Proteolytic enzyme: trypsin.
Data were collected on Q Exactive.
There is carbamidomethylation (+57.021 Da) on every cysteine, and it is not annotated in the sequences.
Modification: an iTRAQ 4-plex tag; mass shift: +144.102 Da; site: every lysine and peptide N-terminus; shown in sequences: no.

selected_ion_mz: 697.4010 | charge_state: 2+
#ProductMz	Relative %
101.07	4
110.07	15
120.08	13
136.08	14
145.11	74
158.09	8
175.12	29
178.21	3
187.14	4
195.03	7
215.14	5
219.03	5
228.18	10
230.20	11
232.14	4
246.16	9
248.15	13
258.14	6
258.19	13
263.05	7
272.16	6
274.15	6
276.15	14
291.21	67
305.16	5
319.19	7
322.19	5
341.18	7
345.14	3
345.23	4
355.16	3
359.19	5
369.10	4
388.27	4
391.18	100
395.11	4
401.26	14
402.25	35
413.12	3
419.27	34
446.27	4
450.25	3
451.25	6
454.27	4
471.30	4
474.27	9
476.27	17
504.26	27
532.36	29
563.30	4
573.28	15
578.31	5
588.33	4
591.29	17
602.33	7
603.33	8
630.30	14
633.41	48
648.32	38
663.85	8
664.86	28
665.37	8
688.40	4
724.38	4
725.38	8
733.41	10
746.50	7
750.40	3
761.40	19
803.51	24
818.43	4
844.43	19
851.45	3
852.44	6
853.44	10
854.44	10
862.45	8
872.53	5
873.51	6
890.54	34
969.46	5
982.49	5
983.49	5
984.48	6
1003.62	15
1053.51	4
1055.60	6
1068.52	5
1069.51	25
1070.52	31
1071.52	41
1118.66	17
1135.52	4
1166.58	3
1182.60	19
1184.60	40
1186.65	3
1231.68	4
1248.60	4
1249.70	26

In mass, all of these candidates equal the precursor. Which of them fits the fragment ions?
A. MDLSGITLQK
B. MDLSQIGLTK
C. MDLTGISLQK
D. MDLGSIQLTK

A
Number of matched b and y ions: 16 for A, 9 for B, 10 for C and 11 for D.

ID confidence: 99%
Peak assignments:
Imm-Q 101.07
cleaved tag 145.11
int. IT-CO 187.14
int. IT 215.14
a1 248.15
int. LSG 258.14
int. GIT 272.16
b1 276.15
y1 291.21
int. SGIT 359.19
b2 391.18
y2-H2O 401.26
y2-NH3 402.25
y2 419.27
a3 476.27
b3 504.26
y3 532.36
a4 563.30
b4-H2O 573.28
b4 591.29
b5-H2O 630.30
y4 633.41
b5 648.32
precursor-H2O++ 688.40
a6 733.41
y5 746.50
b6 761.40
y6 803.51
b7-H2O 844.43
b7 862.45
y7-H2O 872.53
y7-NH3 873.51
y7 890.54
y8 1003.62
y9 1118.66